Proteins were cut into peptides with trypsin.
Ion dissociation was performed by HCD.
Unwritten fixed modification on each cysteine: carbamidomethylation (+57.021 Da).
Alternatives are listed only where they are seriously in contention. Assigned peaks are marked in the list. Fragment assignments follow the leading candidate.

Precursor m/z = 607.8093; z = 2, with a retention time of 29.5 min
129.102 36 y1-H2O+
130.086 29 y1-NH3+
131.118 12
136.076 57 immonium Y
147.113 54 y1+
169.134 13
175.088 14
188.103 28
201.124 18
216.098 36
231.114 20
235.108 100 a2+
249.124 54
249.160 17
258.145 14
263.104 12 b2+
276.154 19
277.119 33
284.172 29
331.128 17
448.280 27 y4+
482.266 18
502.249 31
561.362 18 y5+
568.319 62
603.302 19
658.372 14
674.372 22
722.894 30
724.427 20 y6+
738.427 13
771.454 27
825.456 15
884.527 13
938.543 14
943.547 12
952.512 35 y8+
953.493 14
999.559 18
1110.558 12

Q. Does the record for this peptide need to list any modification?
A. No, nothing to report.

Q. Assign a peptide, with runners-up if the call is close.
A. DFNNYISTIK
Match probability: 0.99
Other possibilities: none close

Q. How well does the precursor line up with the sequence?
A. We calculate m/z 607.8062, so the error is +5.1 ppm.